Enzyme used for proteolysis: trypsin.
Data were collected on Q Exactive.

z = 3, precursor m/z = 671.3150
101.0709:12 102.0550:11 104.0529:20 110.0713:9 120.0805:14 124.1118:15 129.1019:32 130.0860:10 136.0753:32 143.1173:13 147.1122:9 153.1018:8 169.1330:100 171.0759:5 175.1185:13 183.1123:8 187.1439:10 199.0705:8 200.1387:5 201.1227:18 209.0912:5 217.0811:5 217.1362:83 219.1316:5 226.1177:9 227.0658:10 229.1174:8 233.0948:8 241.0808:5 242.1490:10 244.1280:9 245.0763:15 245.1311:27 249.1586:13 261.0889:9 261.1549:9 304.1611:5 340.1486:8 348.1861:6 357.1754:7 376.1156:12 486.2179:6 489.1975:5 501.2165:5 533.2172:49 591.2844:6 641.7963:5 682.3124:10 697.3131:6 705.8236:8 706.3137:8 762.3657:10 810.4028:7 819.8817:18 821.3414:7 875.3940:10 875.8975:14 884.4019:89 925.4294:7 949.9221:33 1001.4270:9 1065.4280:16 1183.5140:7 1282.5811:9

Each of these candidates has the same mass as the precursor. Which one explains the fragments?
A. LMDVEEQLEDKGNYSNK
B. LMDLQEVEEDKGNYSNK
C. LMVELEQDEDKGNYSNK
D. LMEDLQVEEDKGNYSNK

It's D: LMEDLQVEEDKGNYSNK.

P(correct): 99%
Annotation:
ion	m/z
imm Q	101.0709
imm E	102.0550
imm M	104.0529
y1-H2O	129.1019
y1-NH3	130.0860
imm Y	136.0753
y1	147.1122
internal DL-CO	201.1227
internal ED-CO	217.0811
a2	217.1362
internal ED-H2O	227.0658
internal DL	229.1174
internal ME-CO	233.0948
internal LQ	242.1490
y2-NH3	244.1280
internal ED	245.0763
b2	245.1311
internal ME	261.0889
y2	261.1549
y3	348.1861
internal DLQ	357.1754
internal MED	376.1156
internal EDLQ	486.2179
b4	489.1975
y11^2	641.7963
y6	682.3124
y12-NH3^2	697.3131
y12^2	705.8236
y13^2	762.3657
y7	810.4028
y14^2	819.8817
y15-H2O^2	875.3940
y15-NH3^2	875.8975
y15^2	884.4019
y8	925.4294
y16^2	949.9221
y10	1183.5140
y11	1282.5811